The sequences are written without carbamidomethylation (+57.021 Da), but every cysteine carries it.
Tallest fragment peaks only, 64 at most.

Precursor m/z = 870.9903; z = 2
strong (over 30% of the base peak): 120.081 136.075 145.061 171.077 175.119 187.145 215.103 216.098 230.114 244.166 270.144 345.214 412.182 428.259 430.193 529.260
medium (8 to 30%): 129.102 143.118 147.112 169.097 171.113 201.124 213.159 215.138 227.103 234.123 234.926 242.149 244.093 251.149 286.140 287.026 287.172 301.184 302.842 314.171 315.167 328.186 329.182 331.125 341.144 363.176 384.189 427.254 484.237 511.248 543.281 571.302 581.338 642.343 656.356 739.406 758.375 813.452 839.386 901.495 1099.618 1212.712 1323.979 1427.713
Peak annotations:
b3 216.098
b5 430.193
y2 244.166
b5-H2O 412.182
b2 145.061
y3 345.214
b6 529.260
y11 1099.618
a4 287.172
y1 147.112
b4 315.167
b7 642.343
y12 1212.712
y3-NH3 328.186
b6-H2O 511.248
int. VDVI 427.254
y1-H2O 129.102
int. AVD 286.140
int. VDV 314.171
y9 901.495
int. VAA 242.149
int. SVAA 329.182
Top candidate: SGAVDVIVVDSVAALTPK
Conf.: confident, 99%
Precursor error: -0.5 ppm; Intensity explained: 46%; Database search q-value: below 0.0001; Protein: Protein RecA (recA, B4EUV6); Order taken from the database: S1-G2, D10-L15

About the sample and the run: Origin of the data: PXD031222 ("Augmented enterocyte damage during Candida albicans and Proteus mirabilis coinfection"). Organisms in this study: Candida albicans and Proteus mirabilis HI4320. Recorded for this sample: strain: HI4320; medium: KBM cell culture medium; treatment: none (unconditioned medium); time: 5 h. Cleavage enzyme: trypsin. Note that the instrument was Q Exactive HF.